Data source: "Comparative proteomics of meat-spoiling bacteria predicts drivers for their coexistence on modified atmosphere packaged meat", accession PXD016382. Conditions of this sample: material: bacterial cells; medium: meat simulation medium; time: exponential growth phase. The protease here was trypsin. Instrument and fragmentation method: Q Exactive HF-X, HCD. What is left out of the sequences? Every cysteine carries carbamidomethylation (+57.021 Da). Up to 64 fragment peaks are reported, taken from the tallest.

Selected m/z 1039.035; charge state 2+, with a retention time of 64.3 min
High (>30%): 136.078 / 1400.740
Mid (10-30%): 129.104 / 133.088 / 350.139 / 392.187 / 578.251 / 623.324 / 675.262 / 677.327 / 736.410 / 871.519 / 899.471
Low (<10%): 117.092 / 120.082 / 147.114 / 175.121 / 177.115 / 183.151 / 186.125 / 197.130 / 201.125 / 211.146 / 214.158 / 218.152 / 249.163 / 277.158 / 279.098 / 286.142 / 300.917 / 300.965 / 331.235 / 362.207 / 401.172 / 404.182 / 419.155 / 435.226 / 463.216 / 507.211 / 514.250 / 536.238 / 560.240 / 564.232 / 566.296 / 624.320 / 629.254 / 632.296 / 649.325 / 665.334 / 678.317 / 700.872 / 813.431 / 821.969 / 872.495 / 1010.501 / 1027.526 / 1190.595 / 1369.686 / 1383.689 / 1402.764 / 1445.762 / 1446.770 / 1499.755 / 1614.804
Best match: ADYLDVPLYQYLGGFNTK
Match confidence: 99%
Modifications: none | Cleavages seen: 12 of 17 | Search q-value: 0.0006
Marked peaks:
m/z 120.082: imm F
m/z 129.104: y1-H2O
m/z 136.078: imm Y
m/z 147.114: y1
m/z 183.151: int. PL-CO
m/z 197.130: int. VP
m/z 211.146: int. PL
m/z 249.163: int. YL-CO
m/z 277.158: int. YL
m/z 279.098: int. DY
m/z 350.139: b3
m/z 362.207: y3
m/z 392.187: int. DYL
m/z 435.226: a4
m/z 463.216: b4
m/z 507.211: int. DYLD
m/z 560.240: b5-H2O
m/z 566.296: y5
m/z 578.251: b5
m/z 623.324: y6
m/z 649.325: a6
m/z 665.334: int. PLYQY
m/z 677.327: b6
m/z 700.872: y12++
m/z 736.410: y7
m/z 899.471: y8
m/z 1010.501: y9-NH3
m/z 1027.526: y9
m/z 1190.595: y10
m/z 1383.689: y12-NH3
m/z 1400.740: y12
m/z 1614.804: y14